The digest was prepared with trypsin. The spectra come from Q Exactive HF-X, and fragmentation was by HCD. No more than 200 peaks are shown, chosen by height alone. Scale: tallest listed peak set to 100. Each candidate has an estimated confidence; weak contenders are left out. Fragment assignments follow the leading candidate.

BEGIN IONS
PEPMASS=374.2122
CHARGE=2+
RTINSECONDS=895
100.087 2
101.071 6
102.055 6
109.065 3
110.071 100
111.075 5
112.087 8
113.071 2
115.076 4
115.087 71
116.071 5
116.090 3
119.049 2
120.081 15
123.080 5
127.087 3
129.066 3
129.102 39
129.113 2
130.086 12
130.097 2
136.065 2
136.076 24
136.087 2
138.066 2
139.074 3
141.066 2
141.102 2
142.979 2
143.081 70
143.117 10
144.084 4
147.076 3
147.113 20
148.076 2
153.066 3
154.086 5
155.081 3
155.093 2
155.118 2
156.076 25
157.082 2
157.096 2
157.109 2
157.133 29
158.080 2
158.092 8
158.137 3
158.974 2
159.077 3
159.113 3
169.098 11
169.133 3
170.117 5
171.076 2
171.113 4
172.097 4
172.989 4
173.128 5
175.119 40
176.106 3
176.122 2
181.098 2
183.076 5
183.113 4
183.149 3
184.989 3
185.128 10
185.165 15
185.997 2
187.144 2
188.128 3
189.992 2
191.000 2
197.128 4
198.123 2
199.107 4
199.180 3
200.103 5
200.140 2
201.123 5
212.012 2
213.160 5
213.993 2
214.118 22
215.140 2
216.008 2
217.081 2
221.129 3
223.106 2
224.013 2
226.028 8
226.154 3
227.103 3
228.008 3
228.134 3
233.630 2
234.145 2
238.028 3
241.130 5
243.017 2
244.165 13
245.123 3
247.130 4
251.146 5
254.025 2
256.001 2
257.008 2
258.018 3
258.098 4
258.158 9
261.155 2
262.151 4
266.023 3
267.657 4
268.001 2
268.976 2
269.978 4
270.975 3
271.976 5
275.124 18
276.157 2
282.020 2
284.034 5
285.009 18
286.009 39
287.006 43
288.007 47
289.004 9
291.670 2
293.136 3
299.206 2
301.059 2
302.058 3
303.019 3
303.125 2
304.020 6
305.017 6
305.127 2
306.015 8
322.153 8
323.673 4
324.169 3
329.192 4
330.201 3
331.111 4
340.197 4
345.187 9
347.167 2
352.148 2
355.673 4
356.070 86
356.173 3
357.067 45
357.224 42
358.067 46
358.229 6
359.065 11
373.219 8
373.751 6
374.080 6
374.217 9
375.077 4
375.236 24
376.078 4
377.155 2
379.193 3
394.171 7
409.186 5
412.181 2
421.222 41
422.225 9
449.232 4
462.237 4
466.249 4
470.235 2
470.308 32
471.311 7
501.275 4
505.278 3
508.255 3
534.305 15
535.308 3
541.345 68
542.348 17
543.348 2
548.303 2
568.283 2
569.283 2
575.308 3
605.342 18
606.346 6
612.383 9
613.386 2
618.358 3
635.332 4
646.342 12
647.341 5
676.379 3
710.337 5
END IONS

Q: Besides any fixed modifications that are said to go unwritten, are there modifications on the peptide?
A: Yes. Mods: oxidation on M6.

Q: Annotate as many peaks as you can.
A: 175.119: y1, 322.153: y2, 421.222: y3, 534.305: y4, 267.657: y4 2+, 605.342: y5, 676.379: y6, 143.081: b2, 214.118: b3, 157.109: y1-H2O, 158.092: y1-NH3, 305.127: y2-NH3, 357.224: y3-CH4SO, 470.308: y4-CH4SO, 541.345: y5-CH4SO, 612.383: y6-CH4SO, 115.087: a2, 112.087: imm. R-NH3, 129.113: imm. R, 116.090: a2 iso1, 144.084: b2 iso1, 176.122: y1 iso1, 358.229: y3-CH4SO iso1, 422.225: y3 iso1, 471.311: y4-CH4SO iso1, 535.308: y4 iso1, 542.348: y5-CH4SO iso1, 543.348: y5-CH4SO iso2, 606.346: y5 iso1, 613.386: y6-CH4SO iso1

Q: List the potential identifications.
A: AAAIVM[Oxidation]R (0.99)

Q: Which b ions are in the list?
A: b2 and b3.

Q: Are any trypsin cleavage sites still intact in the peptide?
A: There are none.

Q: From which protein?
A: ABC transporter G family member 40 (ABCG40, Q9M9E1), residues 1011 to 1017 (other genes whose proteins hold it: 54).